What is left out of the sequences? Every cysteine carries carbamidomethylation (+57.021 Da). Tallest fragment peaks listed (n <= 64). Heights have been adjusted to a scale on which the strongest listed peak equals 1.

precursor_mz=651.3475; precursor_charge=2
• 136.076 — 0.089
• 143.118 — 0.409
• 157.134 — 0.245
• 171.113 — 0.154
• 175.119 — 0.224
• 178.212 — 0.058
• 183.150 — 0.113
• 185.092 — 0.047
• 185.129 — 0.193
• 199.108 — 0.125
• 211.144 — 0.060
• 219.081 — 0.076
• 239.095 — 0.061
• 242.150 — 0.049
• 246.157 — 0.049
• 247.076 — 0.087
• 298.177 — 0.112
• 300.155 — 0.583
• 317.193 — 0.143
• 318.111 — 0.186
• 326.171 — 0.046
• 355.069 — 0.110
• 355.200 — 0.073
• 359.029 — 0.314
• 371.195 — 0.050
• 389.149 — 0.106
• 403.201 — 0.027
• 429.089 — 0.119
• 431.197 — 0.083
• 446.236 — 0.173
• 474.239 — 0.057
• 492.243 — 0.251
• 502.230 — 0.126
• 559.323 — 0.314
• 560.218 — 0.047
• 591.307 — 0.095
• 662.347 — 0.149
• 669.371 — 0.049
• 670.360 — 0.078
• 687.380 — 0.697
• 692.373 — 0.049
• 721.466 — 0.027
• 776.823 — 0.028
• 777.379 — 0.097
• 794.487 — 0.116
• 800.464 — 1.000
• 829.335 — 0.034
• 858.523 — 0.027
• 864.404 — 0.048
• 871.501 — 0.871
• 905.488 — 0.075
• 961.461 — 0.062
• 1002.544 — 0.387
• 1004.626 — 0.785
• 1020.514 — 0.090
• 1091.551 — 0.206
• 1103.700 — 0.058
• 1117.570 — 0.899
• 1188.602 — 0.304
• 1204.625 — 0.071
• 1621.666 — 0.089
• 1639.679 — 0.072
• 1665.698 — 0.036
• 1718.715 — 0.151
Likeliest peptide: LADMALQLEAAR (confident, 99%)
Bond coverage: 11 of 11; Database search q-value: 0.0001; Protein: Short-chain specific acyl-CoA dehydrogenase, mitochondrial (LOC113503041, A0A7E5WKI3); Location: 311-322; Taxon: Trichoplusia ni; Neutral mass: 1300.680 Da
Matched peaks: 800.464 = y7; 1117.570 = y10; 871.501 = y8; 687.380 = y6; 300.155 = b3; 1002.544 = y9; 559.323 = y5; 1188.602 = y11; 157.134 = a2; 175.119 = y1; 185.129 = b2; 318.111 = internal ADM; 446.236 = y4; 317.193 = y3; 502.230 = b5; 389.149 = internal ADMA; 247.076 = internal DM; 431.197 = b4; 219.081 = internal DM-CO; 474.239 = a5; 371.195 = internal QLE; 669.371 = y6-H2O; 242.150 = internal LQ; 246.157 = y2; 403.201 = a4

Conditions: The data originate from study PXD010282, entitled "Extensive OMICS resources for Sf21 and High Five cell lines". The study's record names Spodoptera frugiperda and Trichoplusia ni. The sample: strain: High Five; material: cells; extract: tryptic peptides, high pH reversed-phase prefractionated; method: MaxQuant Andromeda peak list, HCD FTMS. Protease: trypsin. The software merged each recognised isotope cluster into one peak at charge 1.